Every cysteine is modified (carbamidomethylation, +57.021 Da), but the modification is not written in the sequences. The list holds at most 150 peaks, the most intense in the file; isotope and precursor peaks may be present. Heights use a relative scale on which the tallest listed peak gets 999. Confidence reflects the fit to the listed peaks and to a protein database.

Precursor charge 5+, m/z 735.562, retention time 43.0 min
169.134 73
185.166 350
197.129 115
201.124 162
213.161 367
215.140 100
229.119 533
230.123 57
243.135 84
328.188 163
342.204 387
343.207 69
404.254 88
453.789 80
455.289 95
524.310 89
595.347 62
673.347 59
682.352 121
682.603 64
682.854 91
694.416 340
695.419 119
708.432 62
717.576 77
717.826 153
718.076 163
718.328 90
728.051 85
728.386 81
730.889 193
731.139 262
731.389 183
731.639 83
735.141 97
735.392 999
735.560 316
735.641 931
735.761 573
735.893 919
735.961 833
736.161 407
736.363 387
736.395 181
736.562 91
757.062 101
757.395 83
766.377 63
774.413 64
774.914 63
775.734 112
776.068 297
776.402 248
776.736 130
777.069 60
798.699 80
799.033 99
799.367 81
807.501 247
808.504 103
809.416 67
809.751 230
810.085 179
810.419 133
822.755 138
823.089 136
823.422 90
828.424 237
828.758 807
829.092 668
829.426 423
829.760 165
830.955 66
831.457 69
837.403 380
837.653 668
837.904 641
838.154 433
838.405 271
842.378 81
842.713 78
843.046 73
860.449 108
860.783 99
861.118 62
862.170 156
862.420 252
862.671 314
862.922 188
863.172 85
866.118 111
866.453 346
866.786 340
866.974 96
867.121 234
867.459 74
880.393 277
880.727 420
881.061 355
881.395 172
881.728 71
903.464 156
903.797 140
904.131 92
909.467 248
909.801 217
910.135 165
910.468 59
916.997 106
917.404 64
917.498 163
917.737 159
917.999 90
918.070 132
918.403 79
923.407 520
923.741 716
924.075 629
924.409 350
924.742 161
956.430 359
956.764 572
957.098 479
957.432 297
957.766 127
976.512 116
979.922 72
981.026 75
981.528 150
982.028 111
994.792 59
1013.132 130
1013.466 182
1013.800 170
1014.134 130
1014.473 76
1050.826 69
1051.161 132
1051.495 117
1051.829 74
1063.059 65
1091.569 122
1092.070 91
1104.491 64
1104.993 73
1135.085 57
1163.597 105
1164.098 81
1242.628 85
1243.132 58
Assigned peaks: 766.377 is y(8), 976.512 is y(10), 1104.491 is y(20)²⁺, 798.699 is y(22)³⁺, 842.378 is y(23)³⁺, 880.393 is y(24)³⁺, 923.407 is y(25)³⁺, 956.430 is y(26)³⁺, 1013.132 is y(28)³⁺, 1050.826 is y(29)³⁺, 229.119 is b(2), 328.188 is b(3), 524.310 is b(5), 694.416 is b(7), 807.501 is b(8), 201.124 is a(2), 735.560 is precursor⁵⁺, 342.204 is internal IVE, 230.123 is b(2) M+1, 343.207 is internal IVE M+1, 695.419 is b(7) M+1, 735.761 is precursor⁵⁺ M+1, 735.961 is precursor⁵⁺ M+2, 736.161 is precursor⁵⁺ M+3, 799.033 is y(22)³⁺ M+1, 799.367 is y(22)³⁺ M+2, 808.504 is b(8) M+1, 842.713 is y(23)³⁺ M+1, 843.046 is y(23)³⁺ M+2, 880.727 is y(24)³⁺ M+1, 881.061 is y(24)³⁺ M+2, 881.395 is y(24)³⁺ M+3, 923.741 is y(25)³⁺ M+1, 924.075 is y(25)³⁺ M+2, 924.409 is y(25)³⁺ M+3, 956.764 is y(26)³⁺ M+1, 957.098 is y(26)³⁺ M+2, 957.432 is y(26)³⁺ M+3, 1013.466 is y(28)³⁺ M+1, 1013.800 is y(28)³⁺ M+2, 1014.134 is y(28)³⁺ M+3, 1051.161 is y(29)³⁺ M+1, 1051.495 is y(29)³⁺ M+2, 1051.829 is y(29)³⁺ M+3, 1104.993 is y(20)²⁺ M+1
Top hit: VEVPVLGIVENMSVHICSNCGHHEPIFGTGGAEK 0.99
Chemical formula: C158H249N45O50S3
Monoisotopic mass: 3672.7487 Da
Matched intensity: 37%
Backbone bonds with an ion: 13 of 33
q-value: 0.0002
Taxon: Escherichia coli
Order not shown by the fragments: V1-E2, P4-V5, S13-V14, H15-E24, P25-I26, F27-K34

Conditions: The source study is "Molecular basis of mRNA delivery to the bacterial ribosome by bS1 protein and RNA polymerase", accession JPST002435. The sample was taken from Escherichia coli. Recorded for this sample: fraction: peptide SEC fraction 6. The proteins were cleaved with trypsin. Instrument: Orbitrap Fusion Lumos (fragmentation by HCD).